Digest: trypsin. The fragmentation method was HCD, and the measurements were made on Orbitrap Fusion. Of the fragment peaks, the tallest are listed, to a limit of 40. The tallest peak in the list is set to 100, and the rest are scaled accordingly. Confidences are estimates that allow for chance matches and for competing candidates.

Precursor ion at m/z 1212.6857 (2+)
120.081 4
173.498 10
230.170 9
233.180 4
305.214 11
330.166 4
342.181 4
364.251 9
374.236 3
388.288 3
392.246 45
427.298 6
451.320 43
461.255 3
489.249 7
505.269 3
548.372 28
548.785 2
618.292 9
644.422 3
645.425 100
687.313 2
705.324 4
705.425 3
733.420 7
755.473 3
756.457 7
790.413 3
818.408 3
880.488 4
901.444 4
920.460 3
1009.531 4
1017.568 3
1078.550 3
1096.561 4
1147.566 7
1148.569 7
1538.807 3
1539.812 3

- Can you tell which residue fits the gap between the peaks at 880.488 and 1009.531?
  Gap: 129.043 | Match: glutamate (E) | Residue mass: 129.043

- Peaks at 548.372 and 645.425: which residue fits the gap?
  The gap comes to 97.053. The residue that fits is proline (P), residue mass 97.053.

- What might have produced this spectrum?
  [+304.2071]-SPPFFESLTLDLQPPK[+304.2071], high

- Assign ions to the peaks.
  y1 451.32; y2 548.37; y3 645.43; b1 392.25; b4 733.42; b5 880.49; b6 1009.53; b7 1096.56; b11 1538.81; y4-H2O 755.47; y4-NH3 756.46; b7-H2O 1078.55; a1 364.25; a4 705.43; internal ESL 330.17; internal PPF 342.18; internal PPFF 489.25; internal PPFFE 618.29; internal PPFFES 705.32; immonium F 120.08; tag ion 305.21; b11 isotope 1539.81

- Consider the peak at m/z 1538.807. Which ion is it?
  The ion b11 accounts for m/z 1538.807: the first 11 residues (SPPFFESLTLD), charge 1+.

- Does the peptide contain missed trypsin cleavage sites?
  Missed cleavages: none.

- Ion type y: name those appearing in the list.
  y1, y2 and y3.